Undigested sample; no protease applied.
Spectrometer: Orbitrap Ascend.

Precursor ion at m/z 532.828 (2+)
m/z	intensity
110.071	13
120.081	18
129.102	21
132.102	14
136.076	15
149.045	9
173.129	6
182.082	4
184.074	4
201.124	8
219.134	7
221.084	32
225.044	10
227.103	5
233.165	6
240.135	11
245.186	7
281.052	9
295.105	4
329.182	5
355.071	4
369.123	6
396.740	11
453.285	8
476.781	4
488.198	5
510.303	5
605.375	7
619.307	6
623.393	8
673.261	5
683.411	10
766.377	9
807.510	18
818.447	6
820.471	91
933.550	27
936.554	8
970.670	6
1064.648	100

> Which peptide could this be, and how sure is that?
{"KEALLAGHLL": 0.99}

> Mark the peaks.
precursor (1064.65); b(8) (820.47); b(9) (933.55); y(8) (807.51); y(1) (132.10); immonium H (110.07); b(2)-H2O (240.14); b(7) (683.41); y(6) (623.39); y(9) (936.55); y(2) (245.19); y(5) (510.30); b(3) (329.18)

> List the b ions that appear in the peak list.
b3, b7, b8 and b9.

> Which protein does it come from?
E3 ubiquitin-protein ligase MYLIP (MYLIP, Q8WY64), residues 101 to 110.